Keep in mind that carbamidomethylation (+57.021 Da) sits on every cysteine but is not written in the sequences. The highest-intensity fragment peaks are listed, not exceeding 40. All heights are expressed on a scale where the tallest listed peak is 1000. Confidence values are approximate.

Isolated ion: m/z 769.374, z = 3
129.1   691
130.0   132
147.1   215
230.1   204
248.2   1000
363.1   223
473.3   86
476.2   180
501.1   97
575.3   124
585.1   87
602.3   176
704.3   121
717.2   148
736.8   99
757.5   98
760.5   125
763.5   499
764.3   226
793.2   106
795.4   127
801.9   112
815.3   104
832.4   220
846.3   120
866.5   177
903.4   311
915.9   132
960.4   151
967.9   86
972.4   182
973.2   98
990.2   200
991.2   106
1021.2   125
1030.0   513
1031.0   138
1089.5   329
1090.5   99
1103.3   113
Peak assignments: y1-H2O (129.1); y1 (147.1); y2-H2O (230.1); y2 (248.2); y3 (363.1); y4 (476.2); b5 (501.1); y5 (575.3); b6-NH3 (585.1); b6 or y10 2+ (602.3); y6 (704.3); b7 (717.2); precursor-H2O 3+ (763.5); y14 2+ (795.4); b15 2+ (801.9); y7-NH3 (815.3); y7 (832.4); b8 (846.3); b16 2+ (866.5); b9 or y16 2+ (903.4); b17 2+ (915.9); y8 (960.4); y17 2+ (967.9); b18 2+ or b10-H2O (972.4); b10 (990.2); b10 isotope (991.2); b19-H2O 2+ (1021.2); b19 2+ (1030.0); y9 (1089.5); y9 isotope (1090.5); b11 (1103.3)
Possible peptides:
* KGDAETDEGSLNEKQEVLDTK (99%)
Modifications: none; Elemental formula: C94H156N26O41; Monoisotopic mass: 2305.0921 Da; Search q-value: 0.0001; Order not fixed by the main ion series: K1-A4, T6-D7, G9-S10

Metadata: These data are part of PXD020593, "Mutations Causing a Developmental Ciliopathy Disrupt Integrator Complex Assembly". Organisms in this study: Drosophila melanogaster and Homo sapiens. Experimental condition: strain: S2. The protease used was trypsin. The instrument in this experiment was Orbitrap Fusion. MS2 resolution: low (0.5 m/z tolerance).